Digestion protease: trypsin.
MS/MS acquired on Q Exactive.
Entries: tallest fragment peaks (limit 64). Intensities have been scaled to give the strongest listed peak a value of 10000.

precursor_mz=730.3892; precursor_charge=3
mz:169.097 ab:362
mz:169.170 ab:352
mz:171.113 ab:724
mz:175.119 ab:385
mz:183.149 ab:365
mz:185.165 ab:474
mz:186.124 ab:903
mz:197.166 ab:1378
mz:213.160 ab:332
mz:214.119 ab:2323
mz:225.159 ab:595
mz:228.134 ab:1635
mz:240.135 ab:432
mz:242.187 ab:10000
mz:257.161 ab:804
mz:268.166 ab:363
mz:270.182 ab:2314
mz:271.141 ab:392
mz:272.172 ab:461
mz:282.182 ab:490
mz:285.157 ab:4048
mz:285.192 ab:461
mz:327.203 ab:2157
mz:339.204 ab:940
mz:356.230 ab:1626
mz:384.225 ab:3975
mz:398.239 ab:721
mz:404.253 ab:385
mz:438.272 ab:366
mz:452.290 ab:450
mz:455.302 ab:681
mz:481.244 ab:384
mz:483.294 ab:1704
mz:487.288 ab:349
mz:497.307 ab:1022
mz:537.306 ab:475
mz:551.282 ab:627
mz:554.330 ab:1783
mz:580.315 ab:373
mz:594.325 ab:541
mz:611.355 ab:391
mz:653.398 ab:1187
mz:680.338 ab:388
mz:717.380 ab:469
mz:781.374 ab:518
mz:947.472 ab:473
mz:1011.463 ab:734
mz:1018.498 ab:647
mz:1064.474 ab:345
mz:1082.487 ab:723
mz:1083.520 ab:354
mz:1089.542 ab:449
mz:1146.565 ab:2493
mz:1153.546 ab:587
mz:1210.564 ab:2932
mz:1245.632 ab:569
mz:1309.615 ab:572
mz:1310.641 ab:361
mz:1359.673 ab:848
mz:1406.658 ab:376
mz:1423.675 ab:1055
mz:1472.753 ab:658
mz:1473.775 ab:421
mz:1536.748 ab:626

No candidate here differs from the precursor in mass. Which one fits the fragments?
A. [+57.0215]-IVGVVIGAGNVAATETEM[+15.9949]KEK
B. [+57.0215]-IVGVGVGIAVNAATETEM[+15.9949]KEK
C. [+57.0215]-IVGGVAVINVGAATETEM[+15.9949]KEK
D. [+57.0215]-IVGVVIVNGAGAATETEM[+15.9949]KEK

The peptide is [+57.0215]-IVGGVAVINVGAATETEM[+15.9949]KEK (C).

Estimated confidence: high, 90%
Matched peaks: y3 404.253 | y4 551.282 | y5 680.338 | y6 781.374 | y8 1011.463 | y9 1082.487 | y10 1153.546 | y11 1210.564 | y12 1309.615 | y13 1423.675 | y14 1536.748 | b1 171.113 | b2 270.182 | b3 327.203 | b4 384.225 | b5 483.294 | b6 554.330 | b7 653.398 | y4-CH4SO 487.288 | y6-CH4SO 717.380 | y8-CH4SO 947.472 | y10-CH4SO 1089.542 | y11-CH4SO 1146.565 | y12-CH4SO 1245.632 | y13-CH4SO 1359.673 | y13-NH3 1406.658 | y14-CH4SO 1472.753 | a2 242.187 | a4 356.230 | internal VI-CO 185.165 | internal NV-CO 186.124 | internal VI 213.160 | internal NV 214.119 | internal IN 228.134 | internal NVG 271.141 | internal GGVA 285.157 | internal AVIN 398.239